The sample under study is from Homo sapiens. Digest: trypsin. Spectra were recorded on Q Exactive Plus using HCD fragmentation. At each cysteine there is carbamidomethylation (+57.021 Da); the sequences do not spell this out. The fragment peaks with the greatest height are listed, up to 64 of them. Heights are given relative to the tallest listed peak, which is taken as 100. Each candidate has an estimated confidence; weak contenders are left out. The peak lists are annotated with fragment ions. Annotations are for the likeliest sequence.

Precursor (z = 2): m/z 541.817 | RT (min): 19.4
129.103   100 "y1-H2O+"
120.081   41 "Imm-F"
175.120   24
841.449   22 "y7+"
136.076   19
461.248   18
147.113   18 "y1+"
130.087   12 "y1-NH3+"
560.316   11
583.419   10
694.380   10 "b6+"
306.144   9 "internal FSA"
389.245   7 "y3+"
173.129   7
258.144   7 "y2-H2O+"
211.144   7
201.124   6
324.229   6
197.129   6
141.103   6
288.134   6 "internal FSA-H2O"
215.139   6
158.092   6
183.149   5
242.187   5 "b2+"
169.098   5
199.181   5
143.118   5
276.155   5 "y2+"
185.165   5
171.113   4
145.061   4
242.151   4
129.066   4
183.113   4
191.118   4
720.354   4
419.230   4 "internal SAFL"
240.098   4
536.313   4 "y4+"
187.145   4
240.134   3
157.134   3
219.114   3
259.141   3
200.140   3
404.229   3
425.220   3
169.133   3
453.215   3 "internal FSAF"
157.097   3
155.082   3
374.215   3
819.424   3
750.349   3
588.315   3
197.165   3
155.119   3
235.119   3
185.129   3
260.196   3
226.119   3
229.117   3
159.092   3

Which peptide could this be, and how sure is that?
LKFSAFLEK [99%]

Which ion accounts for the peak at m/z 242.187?
For m/z 242.187, the assignment is b2+: the first 2 residues (LK), charge 1+.

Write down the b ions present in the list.
b2 and b6.

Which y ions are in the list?
y1, y2, y3, y4 and y7.